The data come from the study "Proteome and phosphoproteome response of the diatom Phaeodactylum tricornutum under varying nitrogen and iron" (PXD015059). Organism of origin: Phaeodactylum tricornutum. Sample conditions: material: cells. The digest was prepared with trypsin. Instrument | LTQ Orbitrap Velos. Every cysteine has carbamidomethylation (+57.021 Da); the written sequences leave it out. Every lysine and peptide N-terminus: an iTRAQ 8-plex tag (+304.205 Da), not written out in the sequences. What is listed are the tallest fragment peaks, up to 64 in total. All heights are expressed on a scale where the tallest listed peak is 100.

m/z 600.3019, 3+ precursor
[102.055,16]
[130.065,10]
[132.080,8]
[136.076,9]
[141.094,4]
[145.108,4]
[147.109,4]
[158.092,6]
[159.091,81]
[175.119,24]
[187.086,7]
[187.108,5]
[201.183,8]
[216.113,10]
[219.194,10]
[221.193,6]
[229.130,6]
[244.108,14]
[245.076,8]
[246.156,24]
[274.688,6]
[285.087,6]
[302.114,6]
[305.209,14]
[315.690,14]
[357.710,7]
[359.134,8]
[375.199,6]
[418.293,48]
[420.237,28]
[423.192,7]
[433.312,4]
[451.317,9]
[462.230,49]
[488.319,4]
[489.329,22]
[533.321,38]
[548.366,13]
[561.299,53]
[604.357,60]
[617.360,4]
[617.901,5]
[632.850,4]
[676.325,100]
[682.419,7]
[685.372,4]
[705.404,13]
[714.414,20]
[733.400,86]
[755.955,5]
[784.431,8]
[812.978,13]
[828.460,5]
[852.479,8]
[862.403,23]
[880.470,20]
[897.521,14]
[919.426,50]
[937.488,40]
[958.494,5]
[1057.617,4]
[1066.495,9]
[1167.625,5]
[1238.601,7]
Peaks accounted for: y1 at 175.12, y2 at 246.16, y3 at 375.20, y4 at 462.23, y5 at 561.30, y6 at 676.33, y7 at 862.40, y8 at 919.43, y9 at 1066.50, b1 at 418.29, b2 at 489.33, b3 at 604.36, b4 at 733.40, b5 at 880.47, b6 at 937.49, b8 at 1238.60, y1-NH3 at 158.09, y2-NH3 at 229.13, y7-NH3²⁺ at 423.19, a4 at 705.40, a5 at 852.48, internal VS at 187.11, internal GW-CO at 216.11, internal GW at 244.11, internal DE at 245.08, internal WD at 302.11, internal GWD at 359.13, immonium E at 102.06, immonium W at 159.09
Top candidate: LADEFGWDVSEAR
Match probability: 99%
Bond coverage: 12 of 12
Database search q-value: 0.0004
Neutral mass: 1797.884 Da
Residues the ladder does not order: none